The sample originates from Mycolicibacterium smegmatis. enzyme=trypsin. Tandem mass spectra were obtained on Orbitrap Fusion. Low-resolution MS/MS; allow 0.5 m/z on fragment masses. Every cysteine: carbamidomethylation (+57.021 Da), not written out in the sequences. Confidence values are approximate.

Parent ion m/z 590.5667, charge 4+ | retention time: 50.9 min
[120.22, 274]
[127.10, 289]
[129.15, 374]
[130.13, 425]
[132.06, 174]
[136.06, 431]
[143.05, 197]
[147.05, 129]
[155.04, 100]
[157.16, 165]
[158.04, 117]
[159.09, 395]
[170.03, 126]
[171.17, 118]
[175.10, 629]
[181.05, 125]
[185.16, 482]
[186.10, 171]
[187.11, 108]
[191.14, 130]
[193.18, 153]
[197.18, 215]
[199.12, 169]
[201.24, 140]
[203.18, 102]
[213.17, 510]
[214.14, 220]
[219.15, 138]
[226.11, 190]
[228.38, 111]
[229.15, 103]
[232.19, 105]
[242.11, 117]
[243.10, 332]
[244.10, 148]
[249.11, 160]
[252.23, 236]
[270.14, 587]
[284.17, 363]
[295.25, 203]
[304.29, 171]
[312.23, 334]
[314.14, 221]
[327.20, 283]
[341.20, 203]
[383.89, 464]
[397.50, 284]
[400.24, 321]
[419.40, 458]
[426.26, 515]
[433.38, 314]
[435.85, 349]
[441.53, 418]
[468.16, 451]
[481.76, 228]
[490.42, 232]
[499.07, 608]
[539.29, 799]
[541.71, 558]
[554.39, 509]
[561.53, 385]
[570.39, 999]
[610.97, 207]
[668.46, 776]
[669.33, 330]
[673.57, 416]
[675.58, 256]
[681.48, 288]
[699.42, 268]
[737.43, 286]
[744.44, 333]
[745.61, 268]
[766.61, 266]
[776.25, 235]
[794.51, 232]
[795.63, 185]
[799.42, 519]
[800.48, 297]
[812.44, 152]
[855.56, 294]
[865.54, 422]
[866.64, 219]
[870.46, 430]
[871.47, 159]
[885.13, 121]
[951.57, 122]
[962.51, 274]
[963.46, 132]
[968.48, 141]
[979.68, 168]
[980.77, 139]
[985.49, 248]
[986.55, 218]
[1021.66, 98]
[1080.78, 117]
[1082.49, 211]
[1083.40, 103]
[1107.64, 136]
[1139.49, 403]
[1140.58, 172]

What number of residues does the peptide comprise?
Residues: 20.

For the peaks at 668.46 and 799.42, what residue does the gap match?
With a residue mass of 131.04, methionine (M) matches the gap of 130.96.

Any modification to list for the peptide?
No, nothing to report.

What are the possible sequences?
LKRPWLANQIGPDAMELNHR [confident]

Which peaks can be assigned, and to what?
* 570.39 = y10(2+)
* 539.29 = y4
* 668.46 = y5
* 175.10 = y1
* 499.07 = y13(3+)
* 270.14 = y4(2+)
* 799.42 = y6
* 426.26 = y3
* 554.39 = b9(2+)
* 870.46 = y7
* 865.54 = b7
* 1139.49 = y10
* 159.09 = imm W
* 435.85 = y7(2+)
* 312.23 = y2
* 669.33 = y5+i
* 400.24 = y6(2+)
* 433.38 = b7(2+)
* 800.48 = y6+i
* 681.48 = b5
* 985.49 = y8
* 794.51 = b6
* 490.42 = b8(2+)
* 866.64 = b7+i
* 1082.49 = y9
* 610.97 = b10(2+)
* 341.20 = b5(2+)
* 1140.58 = y10+i
* 979.68 = b8
* 157.16 = y1-H2O
* 871.47 = y7+i
* 968.48 = y8-NH3
* 1107.64 = b9
* 951.57 = a8
* 242.11 = b2
* 1083.40 = y9+i